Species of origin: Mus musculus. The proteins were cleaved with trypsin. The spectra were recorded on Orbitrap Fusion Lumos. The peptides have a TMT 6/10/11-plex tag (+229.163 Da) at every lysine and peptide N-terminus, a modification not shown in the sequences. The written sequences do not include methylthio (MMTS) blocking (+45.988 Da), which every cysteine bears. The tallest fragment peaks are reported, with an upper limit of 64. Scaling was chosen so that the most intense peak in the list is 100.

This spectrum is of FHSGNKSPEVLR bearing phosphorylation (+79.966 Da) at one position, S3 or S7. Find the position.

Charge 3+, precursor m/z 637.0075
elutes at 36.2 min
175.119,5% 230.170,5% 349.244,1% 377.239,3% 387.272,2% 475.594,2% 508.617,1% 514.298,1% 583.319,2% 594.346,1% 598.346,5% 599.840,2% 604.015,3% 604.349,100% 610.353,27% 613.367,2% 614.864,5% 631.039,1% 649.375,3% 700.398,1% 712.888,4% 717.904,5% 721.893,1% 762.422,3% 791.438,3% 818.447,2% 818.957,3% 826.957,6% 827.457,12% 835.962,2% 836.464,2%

The modification must be on S3, not on S7, to fit y9²⁺ at 614.864 and y6 at 700.398. The site is S3, that is, FHS(+79.97)GNKSPEVLR.

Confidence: 98%
What each peak is: 175.119 y1, 387.272 y3, 613.367 y5, 700.398 y6, 614.864 y9²⁺, 377.239 b1, 514.298 b2, 649.375 y10-H3PO4²⁺, 717.904 y11-H3PO4²⁺, 583.319 b3-H3PO4, 599.840 b7-H3PO4²⁺, 712.888 b9-H3PO4²⁺, 762.422 b10-H3PO4²⁺, 818.957 b11-H3PO4²⁺, 349.244 a1, 604.349 prec-H3PO4³⁺, 230.170 tag ion